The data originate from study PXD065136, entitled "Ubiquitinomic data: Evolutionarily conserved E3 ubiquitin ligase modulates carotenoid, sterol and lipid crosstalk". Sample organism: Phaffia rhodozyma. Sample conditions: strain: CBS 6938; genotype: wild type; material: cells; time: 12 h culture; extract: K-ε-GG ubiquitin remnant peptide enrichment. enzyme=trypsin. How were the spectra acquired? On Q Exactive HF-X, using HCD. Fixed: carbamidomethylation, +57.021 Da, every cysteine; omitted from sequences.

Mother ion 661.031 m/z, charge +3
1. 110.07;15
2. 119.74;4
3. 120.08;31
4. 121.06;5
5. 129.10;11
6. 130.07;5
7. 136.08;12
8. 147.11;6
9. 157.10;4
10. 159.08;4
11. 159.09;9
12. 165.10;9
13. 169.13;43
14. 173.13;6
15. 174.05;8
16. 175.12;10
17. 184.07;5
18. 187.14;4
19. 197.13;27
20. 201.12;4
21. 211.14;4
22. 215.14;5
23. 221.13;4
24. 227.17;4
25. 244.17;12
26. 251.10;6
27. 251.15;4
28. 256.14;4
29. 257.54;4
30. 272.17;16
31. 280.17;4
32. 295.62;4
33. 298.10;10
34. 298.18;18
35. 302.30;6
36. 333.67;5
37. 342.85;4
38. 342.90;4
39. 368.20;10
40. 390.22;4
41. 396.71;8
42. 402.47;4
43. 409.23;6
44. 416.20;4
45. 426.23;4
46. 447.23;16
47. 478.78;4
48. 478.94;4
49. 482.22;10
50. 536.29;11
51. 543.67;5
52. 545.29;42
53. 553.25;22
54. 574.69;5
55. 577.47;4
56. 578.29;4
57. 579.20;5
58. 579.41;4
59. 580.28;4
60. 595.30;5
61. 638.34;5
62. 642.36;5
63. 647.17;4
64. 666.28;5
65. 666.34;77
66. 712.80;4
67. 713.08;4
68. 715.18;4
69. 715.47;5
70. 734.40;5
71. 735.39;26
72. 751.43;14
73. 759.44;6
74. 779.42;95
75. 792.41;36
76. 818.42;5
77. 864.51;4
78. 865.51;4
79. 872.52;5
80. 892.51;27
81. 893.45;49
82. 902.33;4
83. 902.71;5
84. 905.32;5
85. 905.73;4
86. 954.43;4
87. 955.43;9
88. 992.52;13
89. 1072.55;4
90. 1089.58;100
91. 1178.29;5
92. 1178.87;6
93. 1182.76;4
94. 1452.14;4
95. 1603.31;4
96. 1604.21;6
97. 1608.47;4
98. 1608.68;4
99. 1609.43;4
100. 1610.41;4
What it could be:
1) HCALALLIPVTGPTQHPR | 0.99
Matched intensity: 68%
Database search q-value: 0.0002
Protein's organism: Phaffia rhodozyma
Neutral mass: 1980.071 Da
Residues whose order the peaks leave open: H1-C2, A3-L4, T14-Q15
Ion assignments: 110.07: imm H, 159.08: int TG, 169.13: int PV-CO, 173.13: int VT-CO, 175.12: y1, 197.13: int PV, 201.12: int VT, 211.14: int IP, 227.17: int LL, 272.17: y2, 280.17: int PVT-H2O, 298.10: b2, 298.18: int PVT, 333.67: b6++, 368.20: y6++, 390.22: b7++, 396.71: y7++, 409.23: y3, 416.20: int CALA, 447.23: y8++, 482.22: b4, 536.29: y10-H2O++, 545.29: y10++, 553.25: b5, 638.34: y5, 666.34: b6, 735.39: y6, 751.43: a7, 779.42: b7, 792.41: y7, 864.51: a8, 865.51: a8 M+1, 892.51: b8, 893.45: y8, 992.52: y9, 1072.55: y10-NH3, 1089.58: y10